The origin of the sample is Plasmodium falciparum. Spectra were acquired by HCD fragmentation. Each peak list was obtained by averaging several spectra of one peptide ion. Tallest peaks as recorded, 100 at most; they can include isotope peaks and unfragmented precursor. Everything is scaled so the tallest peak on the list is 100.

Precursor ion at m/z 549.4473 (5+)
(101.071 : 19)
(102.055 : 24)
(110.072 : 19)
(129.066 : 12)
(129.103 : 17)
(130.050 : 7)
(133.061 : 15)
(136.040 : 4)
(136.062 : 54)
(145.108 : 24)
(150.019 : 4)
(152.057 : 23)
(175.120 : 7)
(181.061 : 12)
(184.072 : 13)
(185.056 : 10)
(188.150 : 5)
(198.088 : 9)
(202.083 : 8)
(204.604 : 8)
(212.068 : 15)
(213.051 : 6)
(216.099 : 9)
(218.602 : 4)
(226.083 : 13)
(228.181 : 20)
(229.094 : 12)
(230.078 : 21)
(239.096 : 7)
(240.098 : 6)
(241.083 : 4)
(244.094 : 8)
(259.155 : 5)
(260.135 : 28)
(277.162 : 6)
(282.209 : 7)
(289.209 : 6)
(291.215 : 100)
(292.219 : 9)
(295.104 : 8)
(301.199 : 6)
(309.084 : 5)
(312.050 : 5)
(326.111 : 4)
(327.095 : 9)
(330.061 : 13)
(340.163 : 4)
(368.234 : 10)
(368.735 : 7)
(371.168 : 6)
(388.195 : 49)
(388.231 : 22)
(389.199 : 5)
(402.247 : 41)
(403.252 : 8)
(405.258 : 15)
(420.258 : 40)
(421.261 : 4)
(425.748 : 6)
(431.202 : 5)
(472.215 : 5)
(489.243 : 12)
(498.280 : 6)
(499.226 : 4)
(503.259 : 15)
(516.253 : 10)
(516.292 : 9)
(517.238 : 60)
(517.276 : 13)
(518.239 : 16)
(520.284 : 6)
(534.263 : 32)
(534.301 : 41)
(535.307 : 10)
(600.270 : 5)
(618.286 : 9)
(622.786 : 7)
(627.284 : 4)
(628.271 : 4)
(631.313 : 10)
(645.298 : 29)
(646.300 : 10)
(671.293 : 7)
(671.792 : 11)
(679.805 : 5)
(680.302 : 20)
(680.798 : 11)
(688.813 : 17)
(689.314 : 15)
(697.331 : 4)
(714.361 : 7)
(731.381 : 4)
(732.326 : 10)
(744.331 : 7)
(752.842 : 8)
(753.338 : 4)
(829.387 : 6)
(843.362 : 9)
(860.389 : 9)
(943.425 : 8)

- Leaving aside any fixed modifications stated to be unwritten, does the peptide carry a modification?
  Yes, an iTRAQ 4-plex tag on the N-terminus, an iTRAQ 4-plex tag on K8, oxidation on M16 and an iTRAQ 4-plex tag on K19.

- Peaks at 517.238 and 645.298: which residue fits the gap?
  Measured gap 128.060 versus residue mass 128.059: a match to glutamine (Q).

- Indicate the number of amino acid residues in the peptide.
  The peptide has 19 residues.

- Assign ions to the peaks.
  {"291.22": "y1", "517.24": "b3", "388.20": "b2", "534.30": "y3", "402.25": "y2-H2O", "420.26": "y2", "645.30": "b4", "260.14": "b1", "145.11": "tag ion", "102.06": "imm(E)", "388.23": "DK(itraq4) internal", "230.08": "ND internal", "680.30": "b9-NH3 2+", "101.07": "imm(Q)", "688.81": "b9 2+", "518.24": "b3 iso1", "689.31": "b9 2+ iso1", "503.26": "DDK(itraq4) internal", "517.28": "y3-NH3", "489.24": "a3", "229.09": "NN internal", "680.80": "b9-NH3 2+ iso1", "535.31": "y3 iso1", "631.31": "DK(itraq4)DQ internal", "646.30": "b4 iso1", "198.09": "TN-H2O internal", "618.29": "DDK(itraq4)D internal", "860.39": "b12 2+", "216.10": "TN internal", "516.29": "y3-H2O", "292.22": "y1 iso1", "244.09": "DQ internal", "202.08": "ND-CO internal", "752.84": "b10 2+", "403.25": "y2-H2O iso1", "744.33": "b10-NH3 2+", "622.79": "b8-NH3 2+", "371.17": "b2-NH3", "389.20": "b2 iso1", "679.81": "b9-H2O 2+", "628.27": "b4-NH3", "421.26": "y2 iso1", "499.23": "b3-H2O", "731.38": "y5-CH4SO", "753.34": "b10 2+ iso1", "627.28": "b4-H2O"}

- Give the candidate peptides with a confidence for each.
  (itraq4)-DQEQNDDK(itraq4)DQTNDNNM(ox)NEK(itraq4) - very high

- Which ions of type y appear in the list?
  y1, y2 and y3.

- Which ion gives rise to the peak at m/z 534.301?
  mz=534.301; ion=y3; description=the last 3 residues (NEK), charge 1+